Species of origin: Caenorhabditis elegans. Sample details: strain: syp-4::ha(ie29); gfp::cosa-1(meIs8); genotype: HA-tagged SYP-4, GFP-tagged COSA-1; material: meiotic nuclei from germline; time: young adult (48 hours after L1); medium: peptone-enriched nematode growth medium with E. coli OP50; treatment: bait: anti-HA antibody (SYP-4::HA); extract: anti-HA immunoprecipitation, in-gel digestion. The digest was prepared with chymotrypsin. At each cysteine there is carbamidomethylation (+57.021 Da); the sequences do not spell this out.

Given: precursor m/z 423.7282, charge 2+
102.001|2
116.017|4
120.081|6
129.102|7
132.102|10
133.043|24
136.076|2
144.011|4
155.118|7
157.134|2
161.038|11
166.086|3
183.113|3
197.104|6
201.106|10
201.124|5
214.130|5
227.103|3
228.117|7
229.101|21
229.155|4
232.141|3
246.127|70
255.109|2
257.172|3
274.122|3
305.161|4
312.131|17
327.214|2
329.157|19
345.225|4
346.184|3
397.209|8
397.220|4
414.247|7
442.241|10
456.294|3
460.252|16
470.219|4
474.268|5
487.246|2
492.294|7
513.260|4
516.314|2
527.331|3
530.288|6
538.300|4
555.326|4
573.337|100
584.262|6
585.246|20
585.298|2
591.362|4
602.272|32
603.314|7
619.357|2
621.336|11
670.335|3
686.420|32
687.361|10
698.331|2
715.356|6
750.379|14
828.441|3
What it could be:
1. CLGRDLL (high)
Modifications: only the fixed ones
Molecular formula: C35H63N11O11S
Precursor mass error: -1.3 ppm
Share of listed intensity explained: 58%
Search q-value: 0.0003
Protein: ATP-dependent RNA helicase cgh-1 (cgh-1, Q95YF3)
Protein positions: 49-55
Peak identities: 132.102 y1+ | 133.043 a1+ | 214.130 internal GR | 246.127 a2+ | 274.122 b2+ | 327.214 internal LGR | 329.157 internal GRD | 442.241 internal LGRD | 470.219 b4-NH3+ | 487.246 b4+ | 516.314 y4+ | 555.326 y5-H2O+ | 573.337 y5+ | 584.262 b5-H2O+ | 585.246 b5-NH3+ | 602.272 b5+ | 686.420 y6+ | 687.361 a6+ | 698.331 b6-NH3+ | 715.356 b6+